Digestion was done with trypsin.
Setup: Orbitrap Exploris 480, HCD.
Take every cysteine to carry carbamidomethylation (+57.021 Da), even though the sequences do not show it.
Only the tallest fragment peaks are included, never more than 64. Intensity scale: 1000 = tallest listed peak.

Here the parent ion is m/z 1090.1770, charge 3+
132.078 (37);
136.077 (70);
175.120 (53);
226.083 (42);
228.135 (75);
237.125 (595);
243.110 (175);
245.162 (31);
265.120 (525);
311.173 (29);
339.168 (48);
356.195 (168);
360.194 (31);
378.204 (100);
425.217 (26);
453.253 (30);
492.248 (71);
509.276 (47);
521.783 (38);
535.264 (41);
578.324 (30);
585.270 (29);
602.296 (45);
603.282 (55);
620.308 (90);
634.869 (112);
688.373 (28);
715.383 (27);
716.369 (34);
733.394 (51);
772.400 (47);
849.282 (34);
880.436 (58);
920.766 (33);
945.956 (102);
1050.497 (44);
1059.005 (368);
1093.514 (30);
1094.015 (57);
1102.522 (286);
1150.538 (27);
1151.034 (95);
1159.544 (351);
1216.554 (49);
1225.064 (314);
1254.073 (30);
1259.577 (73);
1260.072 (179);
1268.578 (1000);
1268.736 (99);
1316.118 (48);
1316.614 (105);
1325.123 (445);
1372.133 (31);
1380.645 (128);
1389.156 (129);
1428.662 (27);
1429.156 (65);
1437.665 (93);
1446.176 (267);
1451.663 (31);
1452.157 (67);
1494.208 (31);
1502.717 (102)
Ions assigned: 175.120 y1+ | 535.264 y4+ | 453.253 y7++ | 521.783 y8++ | 578.324 y9++ | 1268.736 y10+ | 634.869 y10++ | 772.400 y12++ | 880.436 y14++ | 945.956 y15++ | 1059.005 y17++ | 1102.522 y18++ | 1159.544 y19++ | 1225.064 y20++ | 1268.578 y21++ | 1325.123 y22++ | 1389.156 y23++ | 1446.176 y24++ | 1502.717 y25++ | 265.120 b2+ | 378.204 b3+ | 492.248 b4+ | 620.308 b5+ | 733.394 b6+ | 1050.497 y17-NH3++ | 1093.514 y18-H2O++ | 1094.015 y18-NH3++ | 1150.538 y19-H2O++ | 1151.034 y19-NH3++ | 1216.554 y20-NH3++ | 1259.577 y21-H2O++ | 1260.072 y21-NH3++ | 1316.118 y22-H2O++ | 1316.614 y22-NH3++ | 1380.645 y23-NH3++ | 1437.665 y24-NH3++ | 1494.208 y25-NH3++ | 360.194 b3-H2O+ | 602.296 b5-H2O+ | 603.282 b5-NH3+ | 715.383 b6-H2O+ | 716.369 b6-NH3+ | 237.125 a2+ | 228.135 int IN | 243.110 int NQ | 356.195 int INQ | 136.077 immonium Y
Shortlist:
#1 TYINQLSMNSPEMSECDILHTLRWSSR - near certain
Chemical formula: C138H218N40O46S3
Error: -0.6 ppm
Explained intensity: 92%
Cleavages seen: 18 of 26
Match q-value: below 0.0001